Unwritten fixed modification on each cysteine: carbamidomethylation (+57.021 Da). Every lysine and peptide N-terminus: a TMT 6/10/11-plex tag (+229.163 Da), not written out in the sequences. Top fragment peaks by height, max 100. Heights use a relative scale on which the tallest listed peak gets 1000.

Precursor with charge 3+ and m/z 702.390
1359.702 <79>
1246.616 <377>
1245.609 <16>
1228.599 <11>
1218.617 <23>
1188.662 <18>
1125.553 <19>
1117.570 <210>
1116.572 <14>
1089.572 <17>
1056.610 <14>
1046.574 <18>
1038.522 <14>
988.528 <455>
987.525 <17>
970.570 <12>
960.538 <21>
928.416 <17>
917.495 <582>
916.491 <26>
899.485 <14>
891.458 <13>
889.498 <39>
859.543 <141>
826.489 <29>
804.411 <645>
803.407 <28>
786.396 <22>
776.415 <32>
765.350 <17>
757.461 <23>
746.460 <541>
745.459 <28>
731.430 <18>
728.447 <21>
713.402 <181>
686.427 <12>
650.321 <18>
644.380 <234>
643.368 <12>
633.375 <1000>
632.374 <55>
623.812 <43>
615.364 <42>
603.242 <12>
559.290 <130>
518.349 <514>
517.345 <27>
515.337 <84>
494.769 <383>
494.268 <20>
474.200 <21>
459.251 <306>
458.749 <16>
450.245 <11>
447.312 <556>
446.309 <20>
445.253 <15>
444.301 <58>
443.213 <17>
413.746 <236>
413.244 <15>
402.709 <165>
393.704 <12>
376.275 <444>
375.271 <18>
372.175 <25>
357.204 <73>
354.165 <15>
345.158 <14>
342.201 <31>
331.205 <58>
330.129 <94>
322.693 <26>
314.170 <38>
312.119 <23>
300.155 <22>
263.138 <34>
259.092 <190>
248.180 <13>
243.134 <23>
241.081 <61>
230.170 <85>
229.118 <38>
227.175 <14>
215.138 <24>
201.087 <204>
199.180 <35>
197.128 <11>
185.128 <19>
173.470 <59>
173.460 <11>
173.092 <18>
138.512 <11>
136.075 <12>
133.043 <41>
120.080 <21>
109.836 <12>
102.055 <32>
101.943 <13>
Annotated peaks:
376.275,y1 +K
447.312,y2 +A
518.349,y3 +A
633.375,y4 +N(deam)
746.460,y5 +I
859.543,y6 +L
1188.662,y9 +AEE
444.301,b2 +TI
515.337,b3 +A
644.380,b4 +E
804.411,b5 +C
917.495,b6 +L
988.528,b7 +A
1117.570,b8 +E
1246.616,b9 +E
1359.702,b10 +L
615.364,y4-H2O
970.570,y7-H2O
786.396,b5-H2O
899.485,b6-H2O
1228.599,b9-H2O
776.415,a5
889.498,a6
960.538,a7
1089.572,a8
1218.617,a9
173.092,int. AE-CO
185.128,int. IA
199.180,int. LI-CO
201.087,int. AE
215.138,int. EL-CO
227.175,int. LI
229.118,int. IN(deam)
241.081,int. EE-H2O
243.134,int. EL
259.092,int. EE
300.155,int. IN(deam)A
312.119,int. AEE-H2O
314.170,int. IAE
330.129,int. AEE
342.201,int. LIN(deam)
345.158,int. CLA
354.165,int. EEL-H2O
372.175,int. EEL
443.213,int. LAEE
474.200,int. IAEC
102.055,E immonium
133.043,C(cam) immonium
230.170,tag ion
Peptide call: TIAECLAEELIN(deam)AAK, firm, 99%
PTMs: deamidation on N12
Molecular formula: C86[13C]8H159N19[15N]2O30S
Calculated mass: 2104.1492 Da
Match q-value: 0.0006
Source protein: 40S ribosomal protein s5-like protein (CTHT_0015350, G0S1Z0)
Residues: 176-190
Protein's organism: Chaetomium thermophilum

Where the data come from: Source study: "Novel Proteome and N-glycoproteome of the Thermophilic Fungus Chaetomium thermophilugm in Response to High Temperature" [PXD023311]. Material from Thermochaetoides thermophila was analysed. Experimental condition: strain: CGMCC 3.17990; material: mycelium; medium: CCM medium; time: 3 days growth; temperature: 30, 50 and 55 °C mixed in one TMT set; fraction: 13. Digestion: trypsin. The spectra come from Q Exactive Plus, and fragmentation was by HCD.